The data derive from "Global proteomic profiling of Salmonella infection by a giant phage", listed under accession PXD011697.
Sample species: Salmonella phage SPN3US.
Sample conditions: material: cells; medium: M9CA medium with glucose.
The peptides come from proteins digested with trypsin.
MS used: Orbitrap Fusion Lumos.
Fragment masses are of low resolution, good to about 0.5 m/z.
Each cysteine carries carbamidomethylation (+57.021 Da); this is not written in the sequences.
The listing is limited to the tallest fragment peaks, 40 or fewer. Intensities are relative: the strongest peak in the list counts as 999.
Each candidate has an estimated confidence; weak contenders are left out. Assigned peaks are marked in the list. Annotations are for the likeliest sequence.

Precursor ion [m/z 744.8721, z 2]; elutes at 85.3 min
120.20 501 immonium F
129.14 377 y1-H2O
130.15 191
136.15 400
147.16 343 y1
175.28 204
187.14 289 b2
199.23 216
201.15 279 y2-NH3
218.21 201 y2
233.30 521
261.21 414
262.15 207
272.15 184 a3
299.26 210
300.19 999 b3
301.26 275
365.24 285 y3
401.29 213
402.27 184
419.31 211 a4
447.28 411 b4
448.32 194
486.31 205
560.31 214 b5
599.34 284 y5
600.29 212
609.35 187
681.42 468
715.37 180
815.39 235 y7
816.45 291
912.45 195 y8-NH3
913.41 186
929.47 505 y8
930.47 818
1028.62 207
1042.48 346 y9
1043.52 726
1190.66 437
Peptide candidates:
  ADIFLNTDSFFAK (prob. 0.99)
Modified residues: none | Molecular formula: C70H101N15O21 | Precursor error: +0.0 ppm | Share of listed intensity explained: 45% | Backbone bonds with an ion: 9 of 12 | Precursor neutral mass: 1487.730 Da